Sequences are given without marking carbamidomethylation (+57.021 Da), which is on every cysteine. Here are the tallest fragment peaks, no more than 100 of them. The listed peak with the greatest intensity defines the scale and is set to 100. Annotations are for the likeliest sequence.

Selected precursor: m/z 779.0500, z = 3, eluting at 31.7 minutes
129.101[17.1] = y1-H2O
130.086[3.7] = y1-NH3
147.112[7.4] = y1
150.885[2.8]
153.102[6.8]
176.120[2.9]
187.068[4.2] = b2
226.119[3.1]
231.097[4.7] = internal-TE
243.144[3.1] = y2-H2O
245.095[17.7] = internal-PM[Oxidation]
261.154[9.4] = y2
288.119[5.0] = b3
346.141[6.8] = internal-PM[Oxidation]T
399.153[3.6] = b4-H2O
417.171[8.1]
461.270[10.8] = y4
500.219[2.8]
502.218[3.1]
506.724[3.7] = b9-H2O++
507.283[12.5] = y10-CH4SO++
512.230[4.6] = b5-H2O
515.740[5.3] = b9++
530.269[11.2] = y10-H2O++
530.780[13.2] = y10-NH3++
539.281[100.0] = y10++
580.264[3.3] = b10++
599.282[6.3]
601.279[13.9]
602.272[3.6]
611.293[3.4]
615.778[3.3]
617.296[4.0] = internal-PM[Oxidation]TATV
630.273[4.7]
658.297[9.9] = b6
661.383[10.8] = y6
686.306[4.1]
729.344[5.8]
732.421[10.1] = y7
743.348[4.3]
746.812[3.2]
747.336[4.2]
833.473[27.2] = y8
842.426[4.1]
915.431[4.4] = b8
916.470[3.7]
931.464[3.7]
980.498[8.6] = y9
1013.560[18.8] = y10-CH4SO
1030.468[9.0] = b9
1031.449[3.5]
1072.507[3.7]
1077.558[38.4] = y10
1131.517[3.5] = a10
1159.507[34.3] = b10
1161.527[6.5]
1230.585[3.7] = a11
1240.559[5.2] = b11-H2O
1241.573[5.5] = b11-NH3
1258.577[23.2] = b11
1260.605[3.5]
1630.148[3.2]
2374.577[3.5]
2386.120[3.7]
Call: ADTELQKEDEVPM[Oxidation]TATVSLNK (0.99)
Modifications: oxidation on M13
Chemical formula: C97H163N25O39S
Calculated mass: 2334.1261 Da
Error: +0.9 ppm
Share of listed intensity explained: 79%
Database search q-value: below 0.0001
Protein: Cullin-1 (cul-1, Q17389)
Residues: 656-676
Observed mass: 2334.128 Da
Order not fixed by the main ion series: A1-D2, E4-Q6, K7-E8, T16-V17, S18-L19

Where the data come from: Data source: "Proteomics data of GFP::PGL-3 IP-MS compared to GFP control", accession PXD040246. Organism of origin: Caenorhabditis elegans. Recorded for this sample: material: embryos; treatment: heat stress (26 °C); extract: GFP-Trap immunoprecipitation. The digesting enzyme was trypsin. Fragmentation by HCD; spectra measured on Orbitrap Exploris 480.